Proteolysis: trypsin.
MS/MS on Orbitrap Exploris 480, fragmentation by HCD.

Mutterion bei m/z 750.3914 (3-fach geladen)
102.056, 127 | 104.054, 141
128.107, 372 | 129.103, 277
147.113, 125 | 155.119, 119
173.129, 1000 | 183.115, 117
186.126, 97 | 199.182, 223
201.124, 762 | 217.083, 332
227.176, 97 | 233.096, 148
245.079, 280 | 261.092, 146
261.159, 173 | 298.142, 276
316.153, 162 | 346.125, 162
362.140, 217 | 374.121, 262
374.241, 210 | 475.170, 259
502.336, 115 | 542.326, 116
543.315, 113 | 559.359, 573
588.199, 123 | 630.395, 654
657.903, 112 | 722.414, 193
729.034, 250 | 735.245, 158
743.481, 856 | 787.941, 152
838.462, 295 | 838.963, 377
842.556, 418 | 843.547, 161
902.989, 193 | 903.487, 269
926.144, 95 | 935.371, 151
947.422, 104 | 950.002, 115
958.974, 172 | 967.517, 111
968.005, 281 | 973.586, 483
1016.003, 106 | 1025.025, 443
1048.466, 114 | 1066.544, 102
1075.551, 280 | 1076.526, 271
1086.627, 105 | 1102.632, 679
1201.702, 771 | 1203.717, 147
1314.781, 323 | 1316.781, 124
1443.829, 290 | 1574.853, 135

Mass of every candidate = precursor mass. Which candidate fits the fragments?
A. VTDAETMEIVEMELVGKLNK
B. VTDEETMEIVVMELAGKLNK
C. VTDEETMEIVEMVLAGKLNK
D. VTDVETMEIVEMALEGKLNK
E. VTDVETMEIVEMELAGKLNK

Option: C; peptide: VTDEETMEIVEMVLAGKLNK. Match counts for b and y ions: 10 for A, 24 for B, 26 for C, 10 for D and 12 for E.

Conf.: 0.99
Identified fragments: y1 (147.113) | y2 (261.159) | y3 (374.241) | y4 (502.336) | y5 (559.359) | y6 (630.395) | y7 (743.481) | y8 (842.556) | y9 (973.586) | y10 (1102.632) | y11 (1201.702) | y12 (1314.781) | y12²⁺ (657.903) | y13 (1443.829) | y13²⁺ (722.414) | y14 (1574.853) | y14²⁺ (787.941) | y15²⁺ (838.462) | y16²⁺ (902.989) | y17²⁺ (967.517) | y18²⁺ (1025.025) | y19²⁺ (1075.551) | b2 (201.124) | b3 (316.153) | b8 (935.371) | b9 (1048.466) | y1-H2O (129.103) | y5-NH3 (542.326) | y10-NH3²⁺ (543.315) | y18-H2O²⁺ (1016.003) | y19-H2O²⁺ (1066.544) | b2-H2O (183.115) | b3-H2O (298.142) | a2 (173.129) | int. GK (186.126) | int. TD (217.083) | int. TM (233.096) | int. DE (245.079) | int. ME (261.092) | int. TDE (346.125) | int. ETM (362.140) | int. DEE (374.121) | int. TDEE (475.170) | imm. E (102.056) | imm. M (104.054) | y15²⁺ isotope (838.963) | y16²⁺ isotope (903.487)